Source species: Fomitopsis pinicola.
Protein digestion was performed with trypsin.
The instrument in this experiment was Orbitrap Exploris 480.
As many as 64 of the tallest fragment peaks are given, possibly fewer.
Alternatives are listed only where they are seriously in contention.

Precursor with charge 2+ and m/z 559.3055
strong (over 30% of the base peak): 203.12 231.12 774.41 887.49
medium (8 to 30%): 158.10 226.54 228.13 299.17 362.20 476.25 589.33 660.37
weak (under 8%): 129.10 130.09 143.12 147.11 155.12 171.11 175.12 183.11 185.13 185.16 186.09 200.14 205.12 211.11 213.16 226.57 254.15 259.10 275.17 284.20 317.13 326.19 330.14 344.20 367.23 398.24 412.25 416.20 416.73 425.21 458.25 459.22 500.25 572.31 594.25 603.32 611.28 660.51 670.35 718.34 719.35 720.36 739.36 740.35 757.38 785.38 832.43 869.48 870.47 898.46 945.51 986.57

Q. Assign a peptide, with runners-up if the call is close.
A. MVINALNSGAK (0.99)

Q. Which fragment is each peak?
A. y1 (147.11); y3 (275.17); y4 (362.20); y5 (476.25); y6 (589.33); y7 (660.37); y8 (774.41); y9 (887.49); y10 (986.57); b2 (231.12); b3 (344.20); b4 (458.25); y1-H2O (129.10); y1-NH3 (130.09); y2-H2O (200.14); y5-NH3 (459.22); y6-NH3 (572.31); y8-NH3 (757.38); y9-H2O (869.48); y9-NH3 (870.47); b3-H2O (326.19); a2 (203.12); int AL (185.13); int VI-CO (185.16); int NA (186.09); int VI (213.16); int IN (228.13); int NSG (259.10); int INA (299.17); int NSGA (330.14); int VINA (398.24); int INAL (412.25)

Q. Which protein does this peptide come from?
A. malate synthase (DAEQUDRAFT_733364, A0A165L1N1, Daedalea quercina), residues 98 to 108; number of other genes with the same peptide: 1.